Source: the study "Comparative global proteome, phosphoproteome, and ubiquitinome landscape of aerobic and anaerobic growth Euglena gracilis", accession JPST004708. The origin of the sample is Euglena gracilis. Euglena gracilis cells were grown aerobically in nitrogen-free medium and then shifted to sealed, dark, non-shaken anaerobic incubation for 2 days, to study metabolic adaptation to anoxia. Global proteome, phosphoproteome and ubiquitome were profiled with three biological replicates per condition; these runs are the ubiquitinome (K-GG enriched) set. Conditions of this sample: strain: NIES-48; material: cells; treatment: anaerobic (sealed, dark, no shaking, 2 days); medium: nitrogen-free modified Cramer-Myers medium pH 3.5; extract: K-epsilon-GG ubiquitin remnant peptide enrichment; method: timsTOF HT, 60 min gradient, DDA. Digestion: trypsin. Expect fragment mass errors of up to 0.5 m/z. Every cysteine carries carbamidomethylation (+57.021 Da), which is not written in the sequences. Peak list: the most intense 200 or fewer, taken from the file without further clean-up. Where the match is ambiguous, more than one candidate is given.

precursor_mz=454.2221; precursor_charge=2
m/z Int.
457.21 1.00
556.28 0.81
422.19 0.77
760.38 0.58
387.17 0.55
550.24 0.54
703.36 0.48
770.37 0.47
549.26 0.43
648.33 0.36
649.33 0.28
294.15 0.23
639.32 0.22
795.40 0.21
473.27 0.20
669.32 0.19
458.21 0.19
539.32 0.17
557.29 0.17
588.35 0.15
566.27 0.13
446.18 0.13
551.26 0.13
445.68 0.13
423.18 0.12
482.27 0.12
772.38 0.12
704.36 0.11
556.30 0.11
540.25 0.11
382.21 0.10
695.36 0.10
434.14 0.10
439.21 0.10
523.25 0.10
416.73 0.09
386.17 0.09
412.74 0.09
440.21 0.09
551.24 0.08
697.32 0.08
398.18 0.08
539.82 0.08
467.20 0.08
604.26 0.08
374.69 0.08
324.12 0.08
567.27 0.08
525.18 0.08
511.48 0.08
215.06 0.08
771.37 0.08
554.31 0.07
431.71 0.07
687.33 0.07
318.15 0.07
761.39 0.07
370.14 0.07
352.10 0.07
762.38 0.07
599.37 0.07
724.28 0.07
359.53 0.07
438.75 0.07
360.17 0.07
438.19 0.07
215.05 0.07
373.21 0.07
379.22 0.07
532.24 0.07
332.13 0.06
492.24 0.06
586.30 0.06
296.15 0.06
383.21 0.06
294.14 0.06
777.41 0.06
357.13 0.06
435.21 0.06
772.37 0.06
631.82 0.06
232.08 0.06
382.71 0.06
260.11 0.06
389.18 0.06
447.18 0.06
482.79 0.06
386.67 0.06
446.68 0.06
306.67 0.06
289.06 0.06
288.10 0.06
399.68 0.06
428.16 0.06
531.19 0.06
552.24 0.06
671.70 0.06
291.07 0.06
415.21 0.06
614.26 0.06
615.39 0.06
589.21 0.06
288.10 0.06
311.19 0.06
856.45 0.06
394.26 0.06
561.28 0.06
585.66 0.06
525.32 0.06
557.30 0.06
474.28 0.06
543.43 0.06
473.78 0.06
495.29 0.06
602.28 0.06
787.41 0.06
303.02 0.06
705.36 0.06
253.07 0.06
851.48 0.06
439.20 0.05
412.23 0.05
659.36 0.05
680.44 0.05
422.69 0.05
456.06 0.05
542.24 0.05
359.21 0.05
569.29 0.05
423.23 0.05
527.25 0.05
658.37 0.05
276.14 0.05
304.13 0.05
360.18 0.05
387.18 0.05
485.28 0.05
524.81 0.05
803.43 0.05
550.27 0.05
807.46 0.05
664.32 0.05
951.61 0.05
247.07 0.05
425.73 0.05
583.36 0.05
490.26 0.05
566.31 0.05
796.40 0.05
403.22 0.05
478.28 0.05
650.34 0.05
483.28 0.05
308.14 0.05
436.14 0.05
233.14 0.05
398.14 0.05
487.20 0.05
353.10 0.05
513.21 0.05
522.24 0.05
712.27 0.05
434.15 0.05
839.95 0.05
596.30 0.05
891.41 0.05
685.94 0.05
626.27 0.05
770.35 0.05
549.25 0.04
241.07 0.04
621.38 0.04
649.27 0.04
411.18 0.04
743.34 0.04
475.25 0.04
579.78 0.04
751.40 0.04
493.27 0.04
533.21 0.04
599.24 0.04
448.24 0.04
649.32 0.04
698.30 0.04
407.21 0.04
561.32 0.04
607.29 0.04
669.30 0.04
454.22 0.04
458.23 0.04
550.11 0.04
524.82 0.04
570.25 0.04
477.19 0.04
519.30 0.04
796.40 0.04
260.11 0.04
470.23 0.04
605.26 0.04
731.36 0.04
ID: M(+15.99)GFVYFK
Chance of being right: 99%
Molecular formula: C45H62N8O10S; Theoretical neutral mass: 906.4310 Da; Explained intensity: 19%; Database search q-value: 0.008; Protein: 40S small subunit ribosomal protein Eug1 (A0A7L5NZU5); Precursor neutral mass: 906.430 Da; Residues the ladder does not order: F6-K7
Fragment annotation: y2 +FK (294.15), y3 +Y (457.21), y4 +V (556.28), y5 +F (703.36), y6 +G (760.38), b3 +M(+15.99)GF (352.10), b5 +VY (614.26), y3-H2O (439.21), a3 (324.12), y3 iso1 (458.21), y5 iso1 (704.36)